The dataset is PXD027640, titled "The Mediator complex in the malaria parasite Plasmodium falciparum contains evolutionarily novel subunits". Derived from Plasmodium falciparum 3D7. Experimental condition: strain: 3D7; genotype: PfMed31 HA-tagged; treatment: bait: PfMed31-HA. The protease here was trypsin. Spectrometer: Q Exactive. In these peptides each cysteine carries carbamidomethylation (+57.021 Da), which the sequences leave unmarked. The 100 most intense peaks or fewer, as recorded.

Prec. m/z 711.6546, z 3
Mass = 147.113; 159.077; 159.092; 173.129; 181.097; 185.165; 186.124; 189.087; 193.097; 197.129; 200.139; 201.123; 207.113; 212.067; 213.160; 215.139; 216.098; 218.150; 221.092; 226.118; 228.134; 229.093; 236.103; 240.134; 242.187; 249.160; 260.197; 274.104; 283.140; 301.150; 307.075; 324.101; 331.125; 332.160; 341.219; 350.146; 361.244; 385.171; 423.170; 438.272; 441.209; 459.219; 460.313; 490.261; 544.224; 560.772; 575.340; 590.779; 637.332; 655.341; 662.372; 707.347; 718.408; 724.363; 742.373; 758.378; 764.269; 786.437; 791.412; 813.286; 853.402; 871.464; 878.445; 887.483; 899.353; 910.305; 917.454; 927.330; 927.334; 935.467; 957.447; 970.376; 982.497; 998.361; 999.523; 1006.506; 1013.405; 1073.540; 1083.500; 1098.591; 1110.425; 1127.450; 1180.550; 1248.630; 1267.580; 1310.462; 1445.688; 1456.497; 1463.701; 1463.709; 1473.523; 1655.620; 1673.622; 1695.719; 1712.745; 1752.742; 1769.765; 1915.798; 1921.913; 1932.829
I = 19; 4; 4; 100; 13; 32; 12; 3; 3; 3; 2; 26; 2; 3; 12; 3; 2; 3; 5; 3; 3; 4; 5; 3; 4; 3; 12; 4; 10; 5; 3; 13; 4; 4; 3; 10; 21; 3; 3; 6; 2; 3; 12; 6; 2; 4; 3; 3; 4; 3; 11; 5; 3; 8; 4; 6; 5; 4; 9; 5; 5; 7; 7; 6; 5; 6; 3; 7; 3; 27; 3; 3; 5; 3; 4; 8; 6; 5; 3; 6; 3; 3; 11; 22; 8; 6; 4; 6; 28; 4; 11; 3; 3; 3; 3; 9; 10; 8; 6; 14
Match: unassigned